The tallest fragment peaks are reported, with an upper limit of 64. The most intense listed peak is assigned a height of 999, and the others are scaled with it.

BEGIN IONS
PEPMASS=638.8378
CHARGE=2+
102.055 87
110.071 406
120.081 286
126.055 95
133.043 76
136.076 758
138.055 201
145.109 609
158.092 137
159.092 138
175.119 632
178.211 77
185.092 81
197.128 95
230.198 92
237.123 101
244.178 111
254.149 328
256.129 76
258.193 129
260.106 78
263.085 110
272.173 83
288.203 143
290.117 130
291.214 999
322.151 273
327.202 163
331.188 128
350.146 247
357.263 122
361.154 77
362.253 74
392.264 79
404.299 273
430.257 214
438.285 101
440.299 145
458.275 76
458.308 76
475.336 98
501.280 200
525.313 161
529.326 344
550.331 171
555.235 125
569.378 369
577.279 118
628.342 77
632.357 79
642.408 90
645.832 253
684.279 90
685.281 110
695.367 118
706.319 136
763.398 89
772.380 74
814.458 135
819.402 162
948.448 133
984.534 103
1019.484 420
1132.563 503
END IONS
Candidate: [iTRAQ4plex]-IAEIEAEMAR
Confidence: 0.99
Modifications: an iTRAQ 4-plex tag on the N-terminus; Precursor mass error: -0.3 ppm; Explained intensity: 22%; Cleavages seen: 6 of 9; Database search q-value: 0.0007; Taxon: Mus musculus; Measured neutral mass: 1275.661 Da; Order taken from the database: A6-A9
Marked peaks: 175.119 (y1 +R), 577.279 (y5), 706.319 (y6 +E), 819.402 (y7 +I), 948.448 (y8 +E), 1019.484 (y9 +A), 258.193 (b1 +[iTRAQ4plex]-I), 458.275 (b3 +AE), 158.092 (y1-NH3), 230.198 (a1), 102.055 (imm E), 145.109 (whole tag)

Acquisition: The origin of the sample is Mus musculus. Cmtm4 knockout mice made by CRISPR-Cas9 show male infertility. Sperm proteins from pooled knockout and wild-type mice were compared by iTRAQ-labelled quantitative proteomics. Sample conditions: material: sperm; itraq mix: Cmtm4 knockout and wild type. Protease used: trypsin. The instrument was Q Exactive.